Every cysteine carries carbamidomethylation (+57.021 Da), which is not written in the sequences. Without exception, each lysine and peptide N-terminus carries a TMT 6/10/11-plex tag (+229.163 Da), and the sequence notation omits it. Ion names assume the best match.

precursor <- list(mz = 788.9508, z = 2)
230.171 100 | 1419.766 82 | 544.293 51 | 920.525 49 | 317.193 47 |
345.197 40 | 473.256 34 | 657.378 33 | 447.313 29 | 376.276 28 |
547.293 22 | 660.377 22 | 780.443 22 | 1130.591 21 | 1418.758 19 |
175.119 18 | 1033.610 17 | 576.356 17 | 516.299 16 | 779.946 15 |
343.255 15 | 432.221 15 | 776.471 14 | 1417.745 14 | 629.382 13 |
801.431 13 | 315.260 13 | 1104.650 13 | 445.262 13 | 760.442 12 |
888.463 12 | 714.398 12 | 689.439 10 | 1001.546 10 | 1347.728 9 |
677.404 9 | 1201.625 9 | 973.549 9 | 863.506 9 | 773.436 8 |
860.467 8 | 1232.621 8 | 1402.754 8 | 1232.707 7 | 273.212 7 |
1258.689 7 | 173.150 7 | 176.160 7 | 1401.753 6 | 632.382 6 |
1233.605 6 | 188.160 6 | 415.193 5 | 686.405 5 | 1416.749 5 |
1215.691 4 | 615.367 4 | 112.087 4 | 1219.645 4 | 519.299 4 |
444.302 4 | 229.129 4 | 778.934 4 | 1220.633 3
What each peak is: 376.276 y1, 447.313 y2, 576.356 y3, 689.439 y4, 776.471 y5, 863.506 y6, 920.525 y7, 1033.610 y8, 1104.650 y9, 1232.707 y10, 345.197 b1, 473.256 b2, 544.293 b3, 657.378 b4, 714.398 b5, 801.431 b6, 888.463 b7, 1001.546 b8, 1130.591 b9, 1201.625 b10, 445.262 a2, 516.299 a3, 629.382 a4, 686.405 a5, 773.436 a6, 860.467 a7, 973.549 a8, 779.946 p-18^2+, 780.443 p-17^2+, 230.171 cleaved tag
Candidates, best first: {"DQAIGSSLEAK": 0.99}
Modifications: only the fixed ones
Formula: C62[13C]8H119N15[15N]2O23
Calculated mass: 1575.8874 Da
Explained intensity: 61%
Backbone bonds with an ion: 10 of 10
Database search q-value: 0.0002
From protein: Isoleucine--tRNA ligase (ileS, Q5N1G1)
Protein positions: 840-850
Organism: Synechococcus sp.

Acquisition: The sample was taken from Synechococcus elongatus PCC 7942 = FACHB-805. Conditions of this sample: strain: PCC 7942; time: dawn; extract: soluble supernatant fraction. The digestion used trypsin. Fragment spectra were generated by HCD and measured on Orbitrap Fusion Lumos.